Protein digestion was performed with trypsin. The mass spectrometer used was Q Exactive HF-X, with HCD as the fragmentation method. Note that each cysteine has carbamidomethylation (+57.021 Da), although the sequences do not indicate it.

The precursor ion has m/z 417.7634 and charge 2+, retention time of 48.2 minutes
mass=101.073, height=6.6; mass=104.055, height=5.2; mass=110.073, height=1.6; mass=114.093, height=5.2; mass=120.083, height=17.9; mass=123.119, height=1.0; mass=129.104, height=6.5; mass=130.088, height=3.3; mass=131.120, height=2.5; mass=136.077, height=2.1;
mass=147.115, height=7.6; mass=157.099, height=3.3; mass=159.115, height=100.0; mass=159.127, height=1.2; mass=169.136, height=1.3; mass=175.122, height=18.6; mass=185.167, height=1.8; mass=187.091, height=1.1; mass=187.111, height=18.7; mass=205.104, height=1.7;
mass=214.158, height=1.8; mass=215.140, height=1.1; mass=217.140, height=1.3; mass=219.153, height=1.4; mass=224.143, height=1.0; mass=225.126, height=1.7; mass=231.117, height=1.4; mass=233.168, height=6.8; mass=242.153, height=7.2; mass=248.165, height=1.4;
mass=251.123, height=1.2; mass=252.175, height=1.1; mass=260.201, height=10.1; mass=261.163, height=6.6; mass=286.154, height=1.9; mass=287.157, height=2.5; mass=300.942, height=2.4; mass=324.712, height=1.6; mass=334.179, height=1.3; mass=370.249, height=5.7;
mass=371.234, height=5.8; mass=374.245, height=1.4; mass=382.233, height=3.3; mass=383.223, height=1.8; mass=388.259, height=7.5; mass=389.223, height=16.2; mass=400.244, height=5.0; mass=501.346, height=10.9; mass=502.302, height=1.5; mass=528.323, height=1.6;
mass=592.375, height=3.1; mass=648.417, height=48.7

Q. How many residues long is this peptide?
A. 7 residues in total.

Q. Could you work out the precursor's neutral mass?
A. Computed: 833.512 Da. Method: (m/z − 1.00728) × 2.

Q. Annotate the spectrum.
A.
ion	m/z
imm Q	101.073
imm F	120.083
y1-H2O	129.104
y1-NH3	130.088
y1	147.115
a2	159.115
b2	187.111
int LQ-CO	214.158
int FL-CO	233.168
int LQ	242.153
y2	260.201
int FL	261.163
y5^2	324.712
b3	334.179
y3-H2O	370.249
y3-NH3	371.234
y6^2	374.245
y3	388.259
int FLQ	389.223
y4	501.346
y5	648.417

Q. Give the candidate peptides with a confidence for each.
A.
  SVFLQLK, probability 0.99

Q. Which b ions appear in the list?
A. b2 and b3.

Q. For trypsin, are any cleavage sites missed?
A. None were missed.

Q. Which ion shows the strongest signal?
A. m/z: 159.115 | Ion: a2 | Description: the first 2 residues (SV), charge 1+, minus CO